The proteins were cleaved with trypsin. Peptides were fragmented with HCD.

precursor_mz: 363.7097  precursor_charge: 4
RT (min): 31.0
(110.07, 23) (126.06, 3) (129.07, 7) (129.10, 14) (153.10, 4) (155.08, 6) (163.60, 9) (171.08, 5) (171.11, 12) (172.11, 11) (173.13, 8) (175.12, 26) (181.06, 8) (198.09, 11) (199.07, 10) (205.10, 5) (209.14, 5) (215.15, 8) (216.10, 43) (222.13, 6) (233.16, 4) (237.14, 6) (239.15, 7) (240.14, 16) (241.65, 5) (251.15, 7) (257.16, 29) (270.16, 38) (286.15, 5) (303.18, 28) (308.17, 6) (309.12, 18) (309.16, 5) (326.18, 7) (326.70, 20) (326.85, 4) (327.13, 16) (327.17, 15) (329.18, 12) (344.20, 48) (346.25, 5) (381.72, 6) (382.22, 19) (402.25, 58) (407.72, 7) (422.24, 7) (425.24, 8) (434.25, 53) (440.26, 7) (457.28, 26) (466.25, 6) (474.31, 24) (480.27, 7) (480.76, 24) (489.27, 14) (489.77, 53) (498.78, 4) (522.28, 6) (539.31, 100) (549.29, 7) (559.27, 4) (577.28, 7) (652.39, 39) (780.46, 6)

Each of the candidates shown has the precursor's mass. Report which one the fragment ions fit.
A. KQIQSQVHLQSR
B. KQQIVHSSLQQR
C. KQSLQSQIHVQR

The peptide is KQSLQSQIHVQR (C).

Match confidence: very strong, 99%
Interpreted peaks:
* 175.12 = y1
* 303.18 = y2
* 402.25 = y3
* 539.31 = y4
* 270.16 = y4^2
* 652.39 = y5
* 326.70 = y5^2
* 780.46 = y6
* 434.25 = y7^2
* 257.16 = b2
* 344.20 = b3
* 457.28 = b4
* 286.15 = y2-NH3
* 522.28 = y4-NH3
* 382.22 = y6-NH3^2
* 425.24 = y7-H2O^2
* 489.27 = y8-H2O^2
* 489.77 = y8-NH3^2
* 239.15 = b2-H2O
* 240.14 = b2-NH3
* 326.18 = b3-H2O
* 327.17 = b3-NH3
* 163.60 = b3-H2O^2
* 440.26 = b4-NH3
* 198.09 = QS-H2O internal
* 209.14 = HV-CO internal
* 216.10 = QS internal
* 237.14 = HV internal
* 251.15 = IH internal
* 329.18 = QSL internal
* 466.25 = SQIH internal
* 110.07 = Imm-H